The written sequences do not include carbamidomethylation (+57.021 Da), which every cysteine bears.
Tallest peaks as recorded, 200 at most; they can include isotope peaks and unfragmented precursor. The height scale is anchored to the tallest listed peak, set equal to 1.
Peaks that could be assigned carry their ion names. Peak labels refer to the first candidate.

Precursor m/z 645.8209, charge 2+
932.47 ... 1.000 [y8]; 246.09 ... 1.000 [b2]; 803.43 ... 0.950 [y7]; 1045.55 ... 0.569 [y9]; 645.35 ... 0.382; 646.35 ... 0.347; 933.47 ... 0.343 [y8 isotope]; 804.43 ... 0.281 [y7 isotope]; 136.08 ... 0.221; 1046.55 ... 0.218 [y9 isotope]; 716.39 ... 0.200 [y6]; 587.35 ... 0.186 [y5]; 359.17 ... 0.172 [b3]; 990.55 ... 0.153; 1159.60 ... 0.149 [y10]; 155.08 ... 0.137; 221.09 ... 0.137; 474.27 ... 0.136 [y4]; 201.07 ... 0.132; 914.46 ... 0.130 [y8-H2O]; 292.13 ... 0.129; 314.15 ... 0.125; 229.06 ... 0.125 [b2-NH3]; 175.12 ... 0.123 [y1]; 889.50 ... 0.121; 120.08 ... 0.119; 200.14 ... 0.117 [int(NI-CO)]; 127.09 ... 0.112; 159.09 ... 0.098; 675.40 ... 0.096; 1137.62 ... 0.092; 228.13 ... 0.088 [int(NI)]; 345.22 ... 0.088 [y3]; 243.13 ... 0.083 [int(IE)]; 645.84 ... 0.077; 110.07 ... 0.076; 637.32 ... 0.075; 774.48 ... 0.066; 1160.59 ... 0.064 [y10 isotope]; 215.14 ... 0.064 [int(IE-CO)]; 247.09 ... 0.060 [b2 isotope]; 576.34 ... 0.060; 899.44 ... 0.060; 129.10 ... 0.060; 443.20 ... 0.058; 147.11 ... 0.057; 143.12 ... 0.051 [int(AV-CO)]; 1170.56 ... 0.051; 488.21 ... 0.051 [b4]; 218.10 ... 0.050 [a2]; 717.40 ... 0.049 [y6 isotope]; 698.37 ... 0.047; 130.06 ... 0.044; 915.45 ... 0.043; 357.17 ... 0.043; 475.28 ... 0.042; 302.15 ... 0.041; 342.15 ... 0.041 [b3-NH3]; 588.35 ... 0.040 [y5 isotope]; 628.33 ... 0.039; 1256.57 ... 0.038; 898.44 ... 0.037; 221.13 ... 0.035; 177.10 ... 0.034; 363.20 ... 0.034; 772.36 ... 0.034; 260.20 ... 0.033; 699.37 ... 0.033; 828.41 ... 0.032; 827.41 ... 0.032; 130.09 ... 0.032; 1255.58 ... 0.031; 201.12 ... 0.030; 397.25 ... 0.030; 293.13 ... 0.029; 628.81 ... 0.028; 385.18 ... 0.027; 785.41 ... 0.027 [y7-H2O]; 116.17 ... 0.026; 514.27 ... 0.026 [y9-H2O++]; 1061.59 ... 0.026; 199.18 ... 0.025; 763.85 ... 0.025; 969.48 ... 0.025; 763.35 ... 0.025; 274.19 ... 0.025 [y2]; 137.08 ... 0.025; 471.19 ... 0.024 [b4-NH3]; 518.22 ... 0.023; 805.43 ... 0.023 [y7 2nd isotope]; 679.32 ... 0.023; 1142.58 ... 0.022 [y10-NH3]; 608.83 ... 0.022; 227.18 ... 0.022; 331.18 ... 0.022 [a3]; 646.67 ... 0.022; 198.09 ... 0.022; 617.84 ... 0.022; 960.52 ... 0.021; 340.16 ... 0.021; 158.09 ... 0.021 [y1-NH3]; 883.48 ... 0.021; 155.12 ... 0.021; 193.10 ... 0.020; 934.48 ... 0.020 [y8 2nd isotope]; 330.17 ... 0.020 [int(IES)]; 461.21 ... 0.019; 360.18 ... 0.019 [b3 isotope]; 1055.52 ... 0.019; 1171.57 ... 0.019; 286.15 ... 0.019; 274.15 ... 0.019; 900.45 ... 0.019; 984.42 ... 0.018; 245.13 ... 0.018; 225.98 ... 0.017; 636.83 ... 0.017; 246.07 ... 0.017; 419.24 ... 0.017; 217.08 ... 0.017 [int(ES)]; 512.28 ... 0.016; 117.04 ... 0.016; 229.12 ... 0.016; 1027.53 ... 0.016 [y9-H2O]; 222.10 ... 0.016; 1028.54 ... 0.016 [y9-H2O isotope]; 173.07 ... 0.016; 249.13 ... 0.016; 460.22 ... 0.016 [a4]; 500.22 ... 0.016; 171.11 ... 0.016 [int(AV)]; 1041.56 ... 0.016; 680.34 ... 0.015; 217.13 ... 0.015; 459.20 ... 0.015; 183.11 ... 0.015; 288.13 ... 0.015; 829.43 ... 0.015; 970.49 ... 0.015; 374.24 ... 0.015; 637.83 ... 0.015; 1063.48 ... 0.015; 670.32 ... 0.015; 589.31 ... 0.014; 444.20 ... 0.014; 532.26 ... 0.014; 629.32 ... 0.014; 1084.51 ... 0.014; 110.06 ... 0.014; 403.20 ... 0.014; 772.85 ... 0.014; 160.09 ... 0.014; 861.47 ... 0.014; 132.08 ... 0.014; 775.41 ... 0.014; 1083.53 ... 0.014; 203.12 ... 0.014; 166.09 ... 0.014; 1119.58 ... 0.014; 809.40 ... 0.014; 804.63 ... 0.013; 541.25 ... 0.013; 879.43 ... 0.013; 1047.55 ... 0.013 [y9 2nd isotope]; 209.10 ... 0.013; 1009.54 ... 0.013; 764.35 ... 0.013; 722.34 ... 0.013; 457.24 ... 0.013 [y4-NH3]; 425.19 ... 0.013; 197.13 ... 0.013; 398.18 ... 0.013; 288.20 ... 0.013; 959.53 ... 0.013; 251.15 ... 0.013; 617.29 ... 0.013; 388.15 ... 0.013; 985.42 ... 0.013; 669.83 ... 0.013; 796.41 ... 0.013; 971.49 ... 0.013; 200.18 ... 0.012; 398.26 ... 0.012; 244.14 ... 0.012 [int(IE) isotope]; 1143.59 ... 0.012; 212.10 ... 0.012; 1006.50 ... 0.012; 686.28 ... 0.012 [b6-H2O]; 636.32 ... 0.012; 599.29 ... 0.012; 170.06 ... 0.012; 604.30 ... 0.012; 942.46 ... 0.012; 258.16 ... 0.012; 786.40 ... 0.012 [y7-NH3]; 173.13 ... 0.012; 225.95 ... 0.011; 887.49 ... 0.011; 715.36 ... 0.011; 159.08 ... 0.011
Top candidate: MNIESEIEAVR
Probability: 99%
Molecular formula: C53H91N15O20S | Theoretical neutral mass: 1289.6286 Da | Backbone bonds with an ion: 10 of 10 | Observed mass: 1289.627 Da | Order taken from the database: none
Probably co-isolated: GPFTDVVTTNLK, charge 2, m/z 646.35; its peaks: y1 147.11, b2 155.08, y2 260.20, b3 302.15, y3 374.24, b4 403.20, b5 518.22, y5 576.34, b6 617.29, y6 675.40, y8 889.50, y9 990.55, y10 1137.62

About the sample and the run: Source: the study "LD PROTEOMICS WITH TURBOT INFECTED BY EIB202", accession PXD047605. The specimen is from Scophthalmus maximus. Sample details: material: liver lipid droplets; time: 48 hours post-injection; treatment: PBS injection (control). The proteins underwent trypsin digestion. Mass spectrometer Q Exactive HF, fragmentation HCD.